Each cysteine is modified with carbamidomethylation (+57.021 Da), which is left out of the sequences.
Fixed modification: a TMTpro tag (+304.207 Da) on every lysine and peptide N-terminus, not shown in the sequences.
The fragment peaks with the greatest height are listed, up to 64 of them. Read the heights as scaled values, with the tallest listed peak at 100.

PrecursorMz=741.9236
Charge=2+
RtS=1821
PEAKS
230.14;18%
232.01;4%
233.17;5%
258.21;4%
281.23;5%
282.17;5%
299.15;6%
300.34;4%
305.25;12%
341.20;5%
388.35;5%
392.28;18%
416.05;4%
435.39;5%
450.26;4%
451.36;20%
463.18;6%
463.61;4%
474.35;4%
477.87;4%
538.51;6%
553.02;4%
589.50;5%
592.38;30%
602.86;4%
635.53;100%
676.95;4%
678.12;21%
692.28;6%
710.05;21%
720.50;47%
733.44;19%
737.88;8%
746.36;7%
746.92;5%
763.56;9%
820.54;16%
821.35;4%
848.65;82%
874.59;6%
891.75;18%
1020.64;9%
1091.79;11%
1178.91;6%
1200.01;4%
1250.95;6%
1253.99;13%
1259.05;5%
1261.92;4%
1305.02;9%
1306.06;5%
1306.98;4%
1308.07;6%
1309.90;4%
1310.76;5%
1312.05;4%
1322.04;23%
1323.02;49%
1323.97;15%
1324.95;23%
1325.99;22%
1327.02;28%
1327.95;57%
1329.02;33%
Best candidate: SAEQQPSK - confident
Modified residues: only the fixed ones
Error: -0.6 ppm
Intensity explained: 42%
Backbone bonds with an ion: 7 of 7
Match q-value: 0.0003
Protein match: MKIAA3013 protein (Scaf11, Q6ZPE9)
Protein positions: 1161-1168
Species: Mus musculus
Precursor neutral mass: 1481.833 Da
Order taken from the database: none
Peak identities: {"b1": 392.28, "a2": 435.39, "y1": 451.36, "y2": 538.51, "b3": 592.38, "y3": 635.53, "b4": 720.50, "y4": 763.56, "a5": 820.54, "b5": 848.65, "y5-NH3": 874.59, "y5": 891.75, "y6": 1020.64, "y7": 1091.79}

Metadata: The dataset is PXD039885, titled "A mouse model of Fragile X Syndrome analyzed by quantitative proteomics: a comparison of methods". Sample: Mus musculus. Digestion of the proteins employed trypsin. Spectra from Orbitrap Eclipse, fragmentation method HCD. Expect fragment mass errors of up to 0.5 m/z.